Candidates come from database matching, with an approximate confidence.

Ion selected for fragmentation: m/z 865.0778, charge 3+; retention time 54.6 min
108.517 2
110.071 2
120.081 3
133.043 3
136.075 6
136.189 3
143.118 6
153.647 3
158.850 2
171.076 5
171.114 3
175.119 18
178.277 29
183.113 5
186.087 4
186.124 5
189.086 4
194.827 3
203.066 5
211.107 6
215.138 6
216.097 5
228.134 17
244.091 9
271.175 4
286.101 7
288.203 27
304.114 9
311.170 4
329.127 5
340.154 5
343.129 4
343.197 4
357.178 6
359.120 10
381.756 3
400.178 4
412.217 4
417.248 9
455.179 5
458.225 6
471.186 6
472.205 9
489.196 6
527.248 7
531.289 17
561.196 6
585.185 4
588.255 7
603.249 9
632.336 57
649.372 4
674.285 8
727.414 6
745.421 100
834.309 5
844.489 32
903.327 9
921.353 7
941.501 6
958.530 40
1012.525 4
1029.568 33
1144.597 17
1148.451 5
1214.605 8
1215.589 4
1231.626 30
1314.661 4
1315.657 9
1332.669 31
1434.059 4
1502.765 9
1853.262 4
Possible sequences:
* LNEDMAC[Carbamidomethyl]SVAGITSDANVLTNELR, 0.99
Formula: C105H177N31O41S2
Mass error: -1.7 ppm
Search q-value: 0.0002
Protein: Proteasome subunit alpha type-4 (PSMA4, P25789)
Protein positions: 68-91
Order not shown by the fragments: L1-N2, V9-A10, G11-I12
Identified fragments: 133.043 = C(cam) immonium | 143.118 = VA-CO internal | 171.076 = TS-H2O internal | 171.114 = VA internal | 175.119 = y1+ | 186.087 = AN internal | 189.086 = TS internal | 203.066 = SD internal | 211.107 = b2-NH3+ | 215.138 = IT internal | 216.097 = TN internal | 228.134 = b2+ | 244.091 = NE internal | 271.175 = y2-NH3+ | 286.101 = TSD-H2O internal | 288.203 = y2+ | 304.114 = TSD internal | 340.154 = b3-NH3+ | 343.197 = AGIT internal | 357.178 = b3+ | 359.120 = NED internal | 417.248 = y3+ | 455.179 = b4-NH3+ | 458.225 = LTNE internal | 472.205 = b4+ | 531.289 = y4+ | 603.249 = b5+ | 632.336 = y5+ | 674.285 = b6+ | 727.414 = y6-H2O+ | 745.421 = y6+ | 834.309 = b7+ | 844.489 = y7+ | 903.327 = b8-H2O+ | 921.353 = b8+ | 941.501 = y8-NH3+ | 958.530 = y8+ | 1012.525 = y9-NH3+ | 1029.568 = y9+ | 1144.597 = y10+ | 1214.605 = y11-NH3+ | 1231.626 = y11+ | 1314.661 = y12-H2O+ | 1315.657 = y12-NH3+ | 1332.669 = y12+ | 1502.765 = y14+

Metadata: Source organism: Homo sapiens. Conditioned media from leader and follower cultures; label-free LC-MS/MS proteomics on Orbitrap Fusion Lumos, searched against human UniProtKB/Swiss-Prot. Sample details: material: conditioned medium; strain: leader subpopulation. Digestion of the proteins employed trypsin. Peptides were fragmented with HCD and the spectra were recorded on Thermo Orbitrap Fusion Lumos Tribrid.